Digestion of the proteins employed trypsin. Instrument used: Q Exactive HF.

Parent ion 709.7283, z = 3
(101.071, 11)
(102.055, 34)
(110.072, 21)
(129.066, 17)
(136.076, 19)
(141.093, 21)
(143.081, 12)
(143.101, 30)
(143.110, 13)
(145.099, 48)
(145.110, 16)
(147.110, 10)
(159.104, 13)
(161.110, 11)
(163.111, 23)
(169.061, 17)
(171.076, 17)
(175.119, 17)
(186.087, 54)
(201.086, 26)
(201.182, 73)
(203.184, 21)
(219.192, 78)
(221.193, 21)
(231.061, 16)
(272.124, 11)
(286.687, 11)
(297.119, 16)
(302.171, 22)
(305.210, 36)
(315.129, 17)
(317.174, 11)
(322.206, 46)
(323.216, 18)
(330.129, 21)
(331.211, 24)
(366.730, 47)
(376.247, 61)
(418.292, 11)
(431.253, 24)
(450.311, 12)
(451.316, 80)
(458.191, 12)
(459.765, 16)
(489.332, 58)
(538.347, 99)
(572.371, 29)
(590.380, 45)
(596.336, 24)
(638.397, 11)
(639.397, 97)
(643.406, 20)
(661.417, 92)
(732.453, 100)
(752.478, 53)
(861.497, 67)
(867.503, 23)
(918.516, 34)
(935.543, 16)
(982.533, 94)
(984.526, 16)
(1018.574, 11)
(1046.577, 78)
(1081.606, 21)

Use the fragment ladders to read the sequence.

The precursor's neutral mass is 2126.163 Da, given m/z 709.7283 and charge 3+.

Series: y; read from: C-terminus; start: water plus a proton (19.018):
y1 451.316: +432.298 = K(+304.21)
y2 538.347: +87.031 = S
y3 639.397: +101.050 = T
y4 752.478: +113.081 = L/I
y5 867.503: +115.025 = D
y6 982.533: +115.030 = maybe D
y7 1081.606: +99.073 = V
What remains between the final y ion and the whole peptide (MH+)? 1045.56 = an unassigned stretch

We read the b series from the N-terminus, starting from a proton (1.007):
b1 376.247: +375.240 = A with the terminal +304.21
b2 489.332: +113.085 = L/I
b3 590.380: +101.048 = T
b4 661.417: +71.037 = A
b5 732.453: +71.036 = A
b6 861.497: +129.044 = E
b7 918.516: +57.019 = G
b8 1046.577: +128.061 = Q

The steps fix (itraq8)-ALTAAEGQV(115.030 Da)DLTSK(itraq8), where a mass stands for residues that they leave open. Read L as L or I.

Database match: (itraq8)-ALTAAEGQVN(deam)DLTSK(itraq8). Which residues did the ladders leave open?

- N(deam): calculated 115.027, observed 115.030
The peptide's calculated mass is 2126.168 Da.

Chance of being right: 99%
Ion assignments: {"immonium Q": 101.071, "immonium E": 102.055, "internal AA": 143.081, "internal GQ": 186.087, "internal AE": 201.086, "internal N(deam)D": 231.061, "internal AAE": 272.124, "internal EGQ-18": 297.119, "internal LTS": 302.171, "tag ion": 305.210, "internal EGQ": 315.129, "internal VN(deam)D": 330.129, "b_1": 376.247, "y_1": 451.316, "b_2": 489.332, "y_2": 538.347, "b_3-18": 572.371, "b_3": 590.380, "y_3": 639.397, "b_4-18": 643.406, "b_4": 661.417, "b_5": 732.453, "y_4": 752.478, "b_6": 861.497, "y_5": 867.503, "b_7": 918.516, "y_6": 982.533, "a_8": 1018.574, "b_8": 1046.577, "y_7": 1081.606}